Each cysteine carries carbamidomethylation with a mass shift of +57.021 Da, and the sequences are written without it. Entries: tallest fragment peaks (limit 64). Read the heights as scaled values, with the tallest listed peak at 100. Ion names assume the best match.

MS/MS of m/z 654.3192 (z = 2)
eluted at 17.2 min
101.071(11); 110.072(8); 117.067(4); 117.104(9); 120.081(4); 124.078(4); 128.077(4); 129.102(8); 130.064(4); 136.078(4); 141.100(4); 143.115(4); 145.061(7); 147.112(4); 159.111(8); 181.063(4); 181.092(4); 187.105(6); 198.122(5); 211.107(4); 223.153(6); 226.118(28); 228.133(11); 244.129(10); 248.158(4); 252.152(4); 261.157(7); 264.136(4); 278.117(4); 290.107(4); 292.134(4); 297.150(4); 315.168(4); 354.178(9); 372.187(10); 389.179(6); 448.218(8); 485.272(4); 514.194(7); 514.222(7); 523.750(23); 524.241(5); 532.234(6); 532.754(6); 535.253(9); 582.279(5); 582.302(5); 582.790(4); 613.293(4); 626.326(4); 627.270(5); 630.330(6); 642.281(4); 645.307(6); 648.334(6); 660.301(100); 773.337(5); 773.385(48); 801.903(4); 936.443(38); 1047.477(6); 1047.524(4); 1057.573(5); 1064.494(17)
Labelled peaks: {"147.112": "y(1)+ +K", "448.218": "y(3)+ +WD", "660.301": "y(5)+ +PD", "773.385": "y(6)+ +L", "936.443": "y(7)+ +Y", "1064.494": "y(8)+ +Q", "532.754": "y(8)++", "145.061": "b(2)+ +GS", "244.129": "b(3)+ +V", "372.187": "b(4)+ +Q", "535.253": "b(5)+ +Y", "648.334": "b(6)+ +L", "129.102": "y(1)-H2O+", "642.281": "y(5)-H2O+", "1047.477": "y(8)-NH3+", "523.750": "y(8)-H2O++", "524.241": "y(8)-NH3++", "226.118": "b(3)-H2O+", "354.178": "b(4)-H2O+", "630.330": "b(6)-H2O+", "117.067": "a(2)+", "645.307": "parent-H2O++", "159.111": "internal SV-CO", "187.105": "internal SV", "228.133": "internal VQ", "315.168": "internal SVQ", "514.194": "internal PDWD", "101.071": "Q immonium", "136.078": "Y immonium"}
Possible identities:
1. GSVQYLPDWDK, near certain, 99%
Modified residues: none; Chemical formula: C60H86N14O19; Share of listed intensity explained: 71%; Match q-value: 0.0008; Neutral mass: 1306.624 Da; Order not fixed by the main ion series: G1-S2, P7-D8, W9-D10

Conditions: Proteolysis: trypsin.